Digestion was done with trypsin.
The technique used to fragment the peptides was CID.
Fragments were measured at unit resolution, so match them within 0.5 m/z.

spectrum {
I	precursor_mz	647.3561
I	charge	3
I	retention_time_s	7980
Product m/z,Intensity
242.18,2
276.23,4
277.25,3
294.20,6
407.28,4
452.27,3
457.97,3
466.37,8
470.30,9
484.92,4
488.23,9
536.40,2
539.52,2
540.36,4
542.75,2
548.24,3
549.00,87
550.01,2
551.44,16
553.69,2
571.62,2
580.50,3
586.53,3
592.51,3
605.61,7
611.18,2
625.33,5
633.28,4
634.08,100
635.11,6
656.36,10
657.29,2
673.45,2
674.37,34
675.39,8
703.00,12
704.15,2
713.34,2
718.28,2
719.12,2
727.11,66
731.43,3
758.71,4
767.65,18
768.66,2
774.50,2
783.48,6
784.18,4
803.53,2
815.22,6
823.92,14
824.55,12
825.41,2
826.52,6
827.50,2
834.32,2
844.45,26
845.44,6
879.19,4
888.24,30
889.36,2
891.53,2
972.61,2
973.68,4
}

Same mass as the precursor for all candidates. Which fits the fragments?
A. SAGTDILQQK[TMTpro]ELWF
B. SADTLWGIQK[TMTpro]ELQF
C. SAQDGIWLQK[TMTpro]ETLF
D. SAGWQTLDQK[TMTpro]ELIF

B - SADTLWGIQK[TMTpro]ELQF. For the b and y ions, the match counts are 3 for A, 20 for B, 4 for C and 3 for D.

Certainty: almost certain
Labelled peaks:
634.08	y8(2+)
549.00	y6(2+)
727.11	y9(2+)
674.37	b6
888.24	b13(2+)
844.45	b8
767.65	b11(2+)
823.92	b12(2+)
703.00	b10(2+)
656.36	b6-18
488.23	b5
470.30	b5-18
675.39	b6+i
605.61	y7(2+)
845.44	b8+i
294.20	y2
783.48	y10(2+)
407.28	y3
731.43	b7
972.61	b9
657.29	b6-18+i